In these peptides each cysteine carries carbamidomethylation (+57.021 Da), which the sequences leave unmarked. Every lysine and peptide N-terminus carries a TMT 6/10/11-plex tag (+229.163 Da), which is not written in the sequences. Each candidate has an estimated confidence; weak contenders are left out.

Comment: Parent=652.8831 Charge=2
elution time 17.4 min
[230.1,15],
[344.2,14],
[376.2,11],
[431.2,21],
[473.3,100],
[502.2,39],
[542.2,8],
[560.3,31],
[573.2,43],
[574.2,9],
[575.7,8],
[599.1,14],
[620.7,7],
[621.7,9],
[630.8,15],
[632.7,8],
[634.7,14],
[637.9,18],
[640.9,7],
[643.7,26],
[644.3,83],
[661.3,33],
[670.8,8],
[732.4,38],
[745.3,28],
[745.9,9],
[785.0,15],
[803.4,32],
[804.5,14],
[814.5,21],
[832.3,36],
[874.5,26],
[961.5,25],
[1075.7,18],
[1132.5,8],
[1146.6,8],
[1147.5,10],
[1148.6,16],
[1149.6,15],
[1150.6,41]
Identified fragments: b1 at 344.2, y1 at 376.2, b2 at 431.2, y2 at 473.3, b3 at 502.2, y3-H2O at 542.2, y3 at 560.3, b4 at 573.2, b4 iso1 at 574.2, p-H2O++ at 643.7, y4 at 661.3, y5 at 732.4, b6 at 745.3, y6 at 803.4, y6 iso1 at 804.5, b7 at 832.3, y7 at 874.5, y8 at 961.5
Ranking:
1) NSAAATSPK: 99%
Formula: C50[13C]8H99N13[15N]2O18
Calculated monoisotopic mass: 1303.7502 Da
Intensity explained: 59%
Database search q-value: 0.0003
Source protein: Calcium/calmodulin-dependent protein kinase type II subunit beta (CAMK2B, Q13554)
Location: 361-369
Species: Homo sapiens
Neutral mass: 1303.752 Da
Order not fixed by the main ion series: none

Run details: Species of origin: Homo sapiens. The study engineers an Fc-based transport vehicle binding CD98hc (SLC3A2) to carry antibodies across the blood-brain barrier, and characterises its kinetics and biodistribution in knock-in mice and cynomolgus monkeys. These runs are TMT-multiplexed proteomics of isolated brain vessels (capillaries), likely used to profile membrane transporter targets such as CD98hc at the blood-brain barrier. The runs are two TMT sets, each split into 8 high-pH fractions. Enzyme: trypsin. Acquisition: CID on Orbitrap Fusion. MS2 resolution: low (0.5 m/z tolerance).